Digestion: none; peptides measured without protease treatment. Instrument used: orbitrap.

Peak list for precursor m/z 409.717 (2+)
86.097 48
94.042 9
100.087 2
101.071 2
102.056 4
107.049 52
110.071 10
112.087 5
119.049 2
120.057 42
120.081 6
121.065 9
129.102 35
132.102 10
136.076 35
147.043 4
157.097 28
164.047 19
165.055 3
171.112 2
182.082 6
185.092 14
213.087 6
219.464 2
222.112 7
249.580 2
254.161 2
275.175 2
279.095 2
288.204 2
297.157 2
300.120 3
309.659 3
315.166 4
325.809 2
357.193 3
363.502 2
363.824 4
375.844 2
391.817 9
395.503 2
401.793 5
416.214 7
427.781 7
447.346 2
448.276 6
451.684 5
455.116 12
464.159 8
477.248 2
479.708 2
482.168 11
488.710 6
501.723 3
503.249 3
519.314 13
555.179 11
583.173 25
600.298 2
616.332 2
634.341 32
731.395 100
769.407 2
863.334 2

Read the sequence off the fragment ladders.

Taking the precursor at m/z 409.717 with its charge of 2+, we get a neutral mass of 817.419 Da.

y series | from C-terminus | start H2O + H+ (19.018):
y1 132.102: +113.084 = L/I
y 448.276: +316.174 = unidentified residues
y 519.314: +71.038 = A
y 634.341: +115.027 = D
y 731.395: +97.054 = P
Remaining mass between the last y ion and MH+: 87.03 = S

Series: b; read from: N-terminus; start: a proton (1.007):
b2 185.092: +184.085 = a gap that may be P + S (this step gives no order)
b3 300.120: +115.028 = D
b 600.298: +300.178 = unidentified residues
From the final b ion to the whole peptide (MH+ minus water): 200.12 = a gap that may be L/I + S, or T + V (this step gives no order)

b 600.298 plus y 448.276 differs from the neutral mass plus two protons by 229.14 = a gap that may be K + T (this step gives no order)
b 600.298 plus y 132.102 differs from the neutral mass plus two protons by 87.03 = S

From these steps alone: SPDA[229.14]SL. Any L could be I.

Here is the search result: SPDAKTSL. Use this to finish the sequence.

KT accounts for the 229.14 gap (calc. 229.143).
The peptide's calculated mass is 817.418 Da.

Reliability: 0.99
Ion assignments:
  86.097 imm(L/I)
  132.102 y1
  157.097 a2
  185.092 b2
  300.120 b3
  315.166 int. DAK
  357.193 y7-H2O^2+
  416.214 int. DAKT
  448.276 y4
  519.314 y5
  600.298 b6
  616.332 y6-H2O
  634.341 y6
  731.395 y7